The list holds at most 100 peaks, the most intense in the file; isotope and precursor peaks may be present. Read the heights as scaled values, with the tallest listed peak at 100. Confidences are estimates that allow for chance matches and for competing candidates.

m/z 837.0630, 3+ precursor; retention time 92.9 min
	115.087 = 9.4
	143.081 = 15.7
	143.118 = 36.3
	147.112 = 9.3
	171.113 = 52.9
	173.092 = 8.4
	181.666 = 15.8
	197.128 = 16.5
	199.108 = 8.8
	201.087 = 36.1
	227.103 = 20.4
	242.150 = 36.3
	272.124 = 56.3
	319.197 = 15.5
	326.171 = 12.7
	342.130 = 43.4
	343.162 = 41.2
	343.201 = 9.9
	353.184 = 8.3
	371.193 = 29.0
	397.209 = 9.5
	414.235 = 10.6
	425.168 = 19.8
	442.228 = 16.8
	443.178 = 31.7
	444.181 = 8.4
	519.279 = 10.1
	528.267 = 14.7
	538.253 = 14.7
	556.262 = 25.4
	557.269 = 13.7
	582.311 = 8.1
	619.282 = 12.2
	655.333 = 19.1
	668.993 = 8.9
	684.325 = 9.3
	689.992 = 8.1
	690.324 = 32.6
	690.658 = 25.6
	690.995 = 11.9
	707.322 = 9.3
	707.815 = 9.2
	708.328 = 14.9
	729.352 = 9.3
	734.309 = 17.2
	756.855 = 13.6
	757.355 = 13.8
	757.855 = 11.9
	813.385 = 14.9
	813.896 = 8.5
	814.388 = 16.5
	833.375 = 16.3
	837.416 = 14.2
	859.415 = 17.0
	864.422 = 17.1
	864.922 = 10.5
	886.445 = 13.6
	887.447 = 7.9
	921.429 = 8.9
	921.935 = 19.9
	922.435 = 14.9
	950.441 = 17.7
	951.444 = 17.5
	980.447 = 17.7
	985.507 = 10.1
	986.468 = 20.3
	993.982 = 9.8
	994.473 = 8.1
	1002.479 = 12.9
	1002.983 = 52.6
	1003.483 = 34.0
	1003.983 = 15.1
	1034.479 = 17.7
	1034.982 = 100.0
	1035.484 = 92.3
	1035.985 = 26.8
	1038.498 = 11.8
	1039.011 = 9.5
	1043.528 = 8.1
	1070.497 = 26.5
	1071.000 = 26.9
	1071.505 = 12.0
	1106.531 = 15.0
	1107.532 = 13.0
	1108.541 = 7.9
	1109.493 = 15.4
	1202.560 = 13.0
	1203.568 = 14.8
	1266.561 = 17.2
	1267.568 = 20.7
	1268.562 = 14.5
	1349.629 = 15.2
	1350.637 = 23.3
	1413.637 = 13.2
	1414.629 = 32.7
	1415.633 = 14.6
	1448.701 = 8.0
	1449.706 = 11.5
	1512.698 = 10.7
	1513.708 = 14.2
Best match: VAAEAPEDTIVFC[+57.0215]GVHFM[+15.9949]AETAK, 0.99
Theoretical neutral mass: 2508.1665 Da | Intensity explained: 45% | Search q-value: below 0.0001 | Protein: Quinolinate synthase (nadA, P9WJK1) | Protein positions: 75-97 | Protein's organism: Mycobacterium tuberculosis
Identified fragments:
* 147.11 = y1 +K
* 319.20 = y3 +TA
* 519.28 = y5 +AE
* 813.39 = y7 +FM[+15.9949]
* 950.44 = y8 +H
* 1106.53 = y10 +GV
* 1266.56 = y11 +C[+57.0215]
* 1413.64 = y12 +F
* 707.32 = y12++
* 1512.70 = y13 +V
* 756.86 = y13++
* 921.43 = y16++ +DTI
* 1034.48 = y18++ +PE
* 171.11 = b2 +VA
* 242.15 = b3 +A
* 371.19 = b4 +E
* 442.23 = b5 +A
* 886.45 = y8-CH4SO
* 985.51 = y9-CH4SO
* 1202.56 = y11-CH4SO
* 1349.63 = y12-CH4SO
* 1448.70 = y13-CH4SO
* 1002.48 = y18-CH4SO++
* 353.18 = b4-H2O
* 143.12 = a2
* 414.24 = a5
* 272.12 = internal AAE
* 342.13 = internal PED
* 343.16 = internal AAEA
* 443.18 = internal PEDT
* 556.26 = internal PEDTI
* 655.33 = internal PEDTIV
* 444.18 = internal PEDT isotope
* 557.27 = internal PEDTI isotope
* 757.36 = y13++ isotope
* 757.86 = y13++ 2nd isotope
* 887.45 = y8-CH4SO isotope
* 951.44 = y8 isotope
* 1107.53 = y10 isotope
* 1108.54 = y10 2nd isotope
* 1203.57 = y11-CH4SO isotope
* 1267.57 = y11 isotope
* 1268.56 = y11 2nd isotope
* 1350.64 = y12-CH4SO isotope
* 1449.71 = y13-CH4SO isotope
* 1513.71 = y13 isotope

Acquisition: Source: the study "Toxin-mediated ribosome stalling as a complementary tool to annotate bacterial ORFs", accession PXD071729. The origin of the sample is Mycobacterium tuberculosis H37Rv. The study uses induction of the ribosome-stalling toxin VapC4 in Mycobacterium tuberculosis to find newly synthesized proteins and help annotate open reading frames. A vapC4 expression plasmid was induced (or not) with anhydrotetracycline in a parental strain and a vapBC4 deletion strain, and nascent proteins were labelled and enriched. The proteins were cleaved with trypsin. The data come from Orbitrap Eclipse.